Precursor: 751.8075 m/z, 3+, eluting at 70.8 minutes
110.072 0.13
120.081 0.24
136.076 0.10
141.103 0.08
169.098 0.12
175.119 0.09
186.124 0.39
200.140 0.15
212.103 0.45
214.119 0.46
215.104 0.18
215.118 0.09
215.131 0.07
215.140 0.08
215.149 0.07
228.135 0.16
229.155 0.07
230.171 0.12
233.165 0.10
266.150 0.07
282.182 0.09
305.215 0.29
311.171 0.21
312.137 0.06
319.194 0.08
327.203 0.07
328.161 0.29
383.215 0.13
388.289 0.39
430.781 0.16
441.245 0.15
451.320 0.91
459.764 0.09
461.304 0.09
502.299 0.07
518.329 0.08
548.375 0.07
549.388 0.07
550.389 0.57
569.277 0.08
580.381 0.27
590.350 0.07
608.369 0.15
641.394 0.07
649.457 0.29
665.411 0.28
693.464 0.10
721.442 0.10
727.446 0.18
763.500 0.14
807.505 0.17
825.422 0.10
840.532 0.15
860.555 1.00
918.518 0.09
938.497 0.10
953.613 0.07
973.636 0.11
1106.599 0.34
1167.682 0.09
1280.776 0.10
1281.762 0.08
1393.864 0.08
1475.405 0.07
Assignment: NVNIFK(+304.21)FIIPNVVK(+304.21), 99%
Modifications: a TMTpro tag on K6 and a TMTpro tag on K14
Elemental formula: C96[13C]14H179N21[15N]4O24
Monoisotopic mass: 2252.3906 Da
Share of listed intensity explained: 64%
Cleavages seen: 10 of 13
Source protein: L-lactate dehydrogenase A chain (LDHA, P00338)
Location: 113-126
Species: Homo sapiens
Neutral mass: 2252.401 Da
Stretches of unproven order: N1-V2, F5-F7
Peak assignments:
451.320 y1 +K(+304.21)
550.389 y2 +V
649.457 y3 +V
763.500 y4 +N
860.555 y5 +P
430.781 y5^2+
973.636 y6 +I
214.119 b2 +NV
328.161 b3 +N
441.245 b4 +I
1167.682 b7 +FK(+304.21)F
1280.776 b8 +I
1393.864 b9 +I
502.299 b6-NH3^2+
186.124 a2
200.140 internal NI-CO
212.103 internal PN
228.135 internal NI
311.171 internal PNV
327.203 internal VNI
580.381 internal FK(+304.21)
693.464 internal IFK(+304.21)
727.446 internal FK(+304.21)F
807.505 internal NIFK(+304.21)
840.532 internal IFK(+304.21)F
120.081 imm. F
305.215 intact tag

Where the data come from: The sample was sourced from Homo sapiens. Sample conditions: material: cells; health: childhood B cell precursor acute lymphoblastic leukemia; extract: soluble protein after heat treatment; fraction: 55. The protease here was trypsin. Instrument: Q Exactive HF, HCD.